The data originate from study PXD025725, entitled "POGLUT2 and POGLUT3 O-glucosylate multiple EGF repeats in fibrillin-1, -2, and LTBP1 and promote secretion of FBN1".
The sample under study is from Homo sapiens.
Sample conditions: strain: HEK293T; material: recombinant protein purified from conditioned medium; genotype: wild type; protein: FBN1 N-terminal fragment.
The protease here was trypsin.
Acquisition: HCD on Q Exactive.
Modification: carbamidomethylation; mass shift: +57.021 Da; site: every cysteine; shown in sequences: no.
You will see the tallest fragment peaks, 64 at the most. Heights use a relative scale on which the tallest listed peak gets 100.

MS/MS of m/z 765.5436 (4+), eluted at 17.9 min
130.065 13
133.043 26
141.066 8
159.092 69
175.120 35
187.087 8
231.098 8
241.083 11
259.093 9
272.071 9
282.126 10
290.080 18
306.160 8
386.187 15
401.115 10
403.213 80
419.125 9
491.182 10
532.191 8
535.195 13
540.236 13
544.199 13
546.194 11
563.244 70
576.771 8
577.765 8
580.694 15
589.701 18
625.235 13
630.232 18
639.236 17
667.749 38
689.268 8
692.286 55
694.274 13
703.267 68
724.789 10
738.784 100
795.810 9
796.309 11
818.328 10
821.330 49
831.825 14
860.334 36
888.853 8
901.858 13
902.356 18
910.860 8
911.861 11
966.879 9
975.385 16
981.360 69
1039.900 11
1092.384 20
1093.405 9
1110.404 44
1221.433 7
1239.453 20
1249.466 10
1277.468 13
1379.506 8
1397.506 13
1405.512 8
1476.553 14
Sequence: HRMDACCCSVGAAWGTEECEECPMR
How sure: very strong
Could also be: none close
Mods: only the fixed ones; Chemical formula: C118H183N39O43S7; Share of listed intensity explained: 84%; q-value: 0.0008; Protein: Fibrillin-1 (FBN1, P35555); Residues: 975-999; Order not shown by the fragments: H1-D4, A5-S9
Interpreted peaks:
* 175.120 = y1
* 306.160 = y2
* 403.213 = y3
* 563.244 = y4
* 282.126 = y4^2
* 692.286 = y5
* 821.330 = y6
* 981.360 = y7
* 491.182 = y7^2
* 1110.404 = y8
* 1239.453 = y9
* 1397.506 = y11
* 540.236 = b4
* 589.701 = b9^2
* 1277.468 = b10
* 639.236 = b10^2
* 667.749 = b11^2
* 703.267 = b12^2
* 1476.553 = b13
* 738.784 = b13^2
* 831.825 = b14^2
* 860.334 = b15^2
* 910.860 = b16^2
* 975.385 = b17^2
* 1039.900 = b18^2
* 386.187 = y3-NH3
* 1092.384 = y8-H2O
* 1221.433 = y9-H2O
* 1379.506 = y11-H2O
* 580.694 = b9-H2O^2
* 630.232 = b10-H2O^2
* 901.858 = b16-H2O^2
* 1249.466 = a10
* 231.098 = internal TE
* 241.083 = internal EE-H2O
* 259.093 = internal EE
* 272.071 = internal EC-H2O
* 290.080 = internal EC
* 401.115 = internal EEC-H2O
* 419.125 = internal EEC
* 133.043 = imm(C(cam))
* 159.092 = imm(W)
* 902.356 = b16-H2O^2 iso1